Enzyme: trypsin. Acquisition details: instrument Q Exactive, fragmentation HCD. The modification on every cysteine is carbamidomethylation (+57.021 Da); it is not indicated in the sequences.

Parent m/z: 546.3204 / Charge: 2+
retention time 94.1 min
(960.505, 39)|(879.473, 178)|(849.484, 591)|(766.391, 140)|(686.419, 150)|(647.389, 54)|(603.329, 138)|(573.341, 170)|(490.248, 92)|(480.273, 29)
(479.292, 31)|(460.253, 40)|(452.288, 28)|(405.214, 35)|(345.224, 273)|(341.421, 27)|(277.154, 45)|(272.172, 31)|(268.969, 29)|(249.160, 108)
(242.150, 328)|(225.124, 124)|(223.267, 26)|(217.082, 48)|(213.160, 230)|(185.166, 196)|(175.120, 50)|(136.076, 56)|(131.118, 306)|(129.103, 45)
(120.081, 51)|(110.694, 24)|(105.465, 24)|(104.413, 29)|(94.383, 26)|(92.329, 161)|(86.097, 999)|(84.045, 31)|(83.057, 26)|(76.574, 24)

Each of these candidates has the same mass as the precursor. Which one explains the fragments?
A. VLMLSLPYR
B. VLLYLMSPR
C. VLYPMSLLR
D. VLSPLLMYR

VLLYLMSPR, listed as B.

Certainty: 0.95
Interpreted peaks:
| m/z | ion |
|---|---|
| 175.120 | y1 |
| 272.172 | y2 |
| 490.248 | y4 |
| 603.329 | y5 |
| 766.391 | y6 |
| 879.473 | y7 |
| 213.160 | b2 |
| 185.166 | a2 |
| 249.160 | int(LY-CO) |
| 277.154 | int(LY) |
| 86.097 | immonium L/I |
| 136.076 | immonium Y |
Apparently also in the isolation window: LQYLIDLGR, charge 2, m/z 545.82; its peaks: b2 242.150, y3 345.224, b3 405.214, y4 460.253, y6 686.419, y7 849.484